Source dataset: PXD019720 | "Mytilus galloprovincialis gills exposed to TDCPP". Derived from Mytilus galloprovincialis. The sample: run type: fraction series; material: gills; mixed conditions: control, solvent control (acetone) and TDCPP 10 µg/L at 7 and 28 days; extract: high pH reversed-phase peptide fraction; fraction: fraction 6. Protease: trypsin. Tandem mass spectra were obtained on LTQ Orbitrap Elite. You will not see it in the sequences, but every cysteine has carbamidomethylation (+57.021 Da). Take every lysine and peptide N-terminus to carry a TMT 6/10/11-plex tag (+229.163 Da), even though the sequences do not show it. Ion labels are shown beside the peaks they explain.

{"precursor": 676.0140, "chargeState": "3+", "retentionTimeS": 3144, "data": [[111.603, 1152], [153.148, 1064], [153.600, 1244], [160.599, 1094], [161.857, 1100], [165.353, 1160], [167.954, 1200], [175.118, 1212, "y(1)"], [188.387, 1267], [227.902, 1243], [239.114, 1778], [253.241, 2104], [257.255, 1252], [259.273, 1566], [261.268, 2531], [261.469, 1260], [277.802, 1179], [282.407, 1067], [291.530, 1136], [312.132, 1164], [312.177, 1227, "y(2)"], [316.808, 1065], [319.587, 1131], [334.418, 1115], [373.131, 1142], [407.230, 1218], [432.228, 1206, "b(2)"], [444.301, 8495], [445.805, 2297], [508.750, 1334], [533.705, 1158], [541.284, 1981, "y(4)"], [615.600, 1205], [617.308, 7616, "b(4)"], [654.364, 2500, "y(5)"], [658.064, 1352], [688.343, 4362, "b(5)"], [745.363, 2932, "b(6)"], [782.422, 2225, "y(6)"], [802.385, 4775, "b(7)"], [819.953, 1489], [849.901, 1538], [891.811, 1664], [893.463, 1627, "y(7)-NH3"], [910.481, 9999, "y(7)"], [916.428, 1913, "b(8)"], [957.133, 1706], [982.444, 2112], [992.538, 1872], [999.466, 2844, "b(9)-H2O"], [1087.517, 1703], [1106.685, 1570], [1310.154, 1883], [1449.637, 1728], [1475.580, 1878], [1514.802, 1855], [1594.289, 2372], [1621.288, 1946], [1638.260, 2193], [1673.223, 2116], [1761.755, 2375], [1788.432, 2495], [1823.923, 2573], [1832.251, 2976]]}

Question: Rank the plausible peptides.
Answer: SDANAGGNTVQQIQTHR
Confidence in the match: very high
Other candidates: -

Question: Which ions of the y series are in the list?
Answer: y1, y2, y4, y5, y6 and y7.

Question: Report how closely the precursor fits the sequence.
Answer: Referenced to the computed m/z of 676.0136, the error is +0.5 ppm.